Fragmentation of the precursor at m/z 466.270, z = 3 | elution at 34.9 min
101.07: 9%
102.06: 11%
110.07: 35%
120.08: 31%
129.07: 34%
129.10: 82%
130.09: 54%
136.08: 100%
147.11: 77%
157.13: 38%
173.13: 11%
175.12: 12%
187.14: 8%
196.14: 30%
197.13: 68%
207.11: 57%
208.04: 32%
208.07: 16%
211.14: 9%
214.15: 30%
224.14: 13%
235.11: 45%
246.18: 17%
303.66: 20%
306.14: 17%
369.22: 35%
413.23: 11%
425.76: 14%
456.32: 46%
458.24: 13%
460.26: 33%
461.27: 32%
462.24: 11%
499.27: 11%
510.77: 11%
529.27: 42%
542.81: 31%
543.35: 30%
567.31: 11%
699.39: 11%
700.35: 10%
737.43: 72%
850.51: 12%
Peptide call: QIAYAIGHSPLVK - 99%
Molecular formula: C65H105N17O17 | Intensity explained: 73% | Cleavages seen: 8 of 12 | Measured neutral mass: 1395.788 Da
Fragment annotation:
| m/z | ion |
|---|---|
| 136.08 | imm Y |
| 129.10 | y1-H2O |
| 147.11 | y1 |
| 737.43 | y7 |
| 207.11 | int. AY-CO |
| 130.09 | y1-NH3 |
| 456.32 | y4 |
| 235.11 | int. AY |
| 529.27 | b5-H2O |
| 369.22 | y7++ |
| 110.07 | imm H |
| 460.26 | precursor-H2O+++ |
| 461.27 | y9++ |
| 542.81 | y10++ |
| 214.15 | a2 |
| 543.35 | y5 |
| 306.14 | int. AYA |
| 246.18 | y2 |
| 425.76 | y8++ |
| 458.24 | b4-H2O |
| 224.14 | b2-H2O |
| 850.51 | y8 |
| 699.39 | b7-H2O |
| 567.31 | b11-H2O++ |
| 510.77 | b10-H2O++ |
| 462.24 | b9-H2O++ |
| 211.14 | int. PL |
| 101.07 | a1 |

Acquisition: Source organism: Burkholderia sp. H5.7(2011). The sample: strain: SRS-46; genome: SAMN08567954; material: cells; treatment: untreated (no uranium); dose: 0 µM uranium; time: 1 day; medium: 4 M medium with 0.04% yeast extract. Peptides were produced with trypsin as the protease. Data acquired on Q Exactive.